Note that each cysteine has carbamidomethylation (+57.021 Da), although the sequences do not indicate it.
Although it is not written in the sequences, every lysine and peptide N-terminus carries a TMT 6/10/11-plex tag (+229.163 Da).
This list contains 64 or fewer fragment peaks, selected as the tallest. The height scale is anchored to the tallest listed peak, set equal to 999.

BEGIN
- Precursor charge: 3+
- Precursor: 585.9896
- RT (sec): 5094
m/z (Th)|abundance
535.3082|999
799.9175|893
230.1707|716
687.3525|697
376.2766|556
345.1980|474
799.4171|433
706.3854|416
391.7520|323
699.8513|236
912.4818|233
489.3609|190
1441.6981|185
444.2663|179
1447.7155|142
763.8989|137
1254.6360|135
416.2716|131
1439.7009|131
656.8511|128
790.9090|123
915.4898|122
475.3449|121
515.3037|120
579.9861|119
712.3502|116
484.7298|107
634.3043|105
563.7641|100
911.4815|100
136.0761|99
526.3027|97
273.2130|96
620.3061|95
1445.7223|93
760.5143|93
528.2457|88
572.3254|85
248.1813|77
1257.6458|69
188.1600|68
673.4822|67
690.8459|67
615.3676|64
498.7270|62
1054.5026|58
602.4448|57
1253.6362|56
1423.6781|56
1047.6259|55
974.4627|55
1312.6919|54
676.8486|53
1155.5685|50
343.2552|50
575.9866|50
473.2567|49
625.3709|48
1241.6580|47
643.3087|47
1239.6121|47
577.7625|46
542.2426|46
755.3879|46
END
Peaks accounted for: {"y1+": 376.2766, "y2+": 489.3609, "y3+": 602.4448, "y4+": 673.4822, "y5+": 760.5143, "y8++": 535.3082, "y10+": 1241.6580, "y11+": 1312.6919, "y11++": 656.8511, "y12++": 706.3854, "b1+": 345.1980, "b2+": 444.2663, "b3+": 515.3037, "b4+": 572.3254, "b5+": 687.3525, "y8-H2O++": 526.3027, "a2+": 416.2716, "parent-H2O+++": 579.9861, "cleaved tag": 230.1707}
Candidate peptides: {"DVAGDASESALLK + a sodium ion in place of a proton (+21.982 Da) (site open)": 0.90}
Protein: Sodium/potassium-transporting ATPase subunit alpha-3 (Atp1a3, Q6PIC6)
Observed mass: 1754.947 Da

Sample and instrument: Sample from Mus musculus. Sample details: material: spinal cord, Triton X-100 insoluble fraction; extract: 0.5% Triton X-100 insoluble fraction. Cleaved with trypsin. Acquired on Orbitrap Fusion Lumos.